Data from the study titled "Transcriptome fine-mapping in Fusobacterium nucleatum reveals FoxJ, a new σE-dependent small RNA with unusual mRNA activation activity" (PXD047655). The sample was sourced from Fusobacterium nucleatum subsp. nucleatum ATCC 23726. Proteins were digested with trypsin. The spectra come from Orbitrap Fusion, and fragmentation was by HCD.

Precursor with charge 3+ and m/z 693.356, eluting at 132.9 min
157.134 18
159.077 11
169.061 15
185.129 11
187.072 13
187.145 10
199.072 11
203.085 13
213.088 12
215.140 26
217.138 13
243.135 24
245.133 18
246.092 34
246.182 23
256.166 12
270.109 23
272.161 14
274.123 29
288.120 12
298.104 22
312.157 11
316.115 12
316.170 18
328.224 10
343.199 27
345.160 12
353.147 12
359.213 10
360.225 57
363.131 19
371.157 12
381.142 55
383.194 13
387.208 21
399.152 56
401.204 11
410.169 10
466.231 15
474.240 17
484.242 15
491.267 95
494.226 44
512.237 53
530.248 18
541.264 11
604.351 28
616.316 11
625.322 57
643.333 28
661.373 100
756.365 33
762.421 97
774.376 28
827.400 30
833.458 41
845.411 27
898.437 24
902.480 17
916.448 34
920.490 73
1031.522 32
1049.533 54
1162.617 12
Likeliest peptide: EGETLLMAAIESATGIMNVK [99%]
Modifications: none
Calculated monoisotopic mass: 2077.0435 Da
Backbone bonds with an ion: 16 of 19
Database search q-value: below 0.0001
Source protein: Citrate lyase subunit beta (citE, D5RB16)
Position in protein: 122-141
Organism: Fusobacterium nucleatum
Residues the ladder does not order: E1-G2, T4-L5, V19-K20
Peak identities:
246.18	y2 +VK
360.23	y3 +N
491.27	y4 +M
604.35	y5 +I
661.37	y6 +G
762.42	y7 +T
833.46	y8 +A
920.49	y9 +S
1049.53	y10 +E
1162.62	y11 +I
187.07	b2 +EG
316.12	b3 +E
530.25	b5 +TL
643.33	b6 +L
774.38	b7 +M
845.41	b8 +A
916.45	b9 +A
343.20	y3-NH3
474.24	y4-NH3
902.48	y9-H2O
1031.52	y10-H2O
169.06	b2-H2O
298.10	b3-H2O
399.15	b4-H2O
512.24	b5-H2O
625.32	b6-H2O
756.37	b7-H2O
827.40	b8-H2O
898.44	b9-H2O
159.08	a2
288.12	a3
157.13	AI-CO internal
185.13	AI internal
187.15	TL-CO internal
203.09	MA internal
215.14	TL internal
217.14	LM-CO internal
243.14	IE internal
245.13	LM internal
246.09	MN internal
256.17	AAI internal
272.16	TGI internal
274.12	MAA internal
316.17	LMA internal
328.22	TLL internal
345.16	MNV internal
387.21	LMAA internal
401.20	GETL internal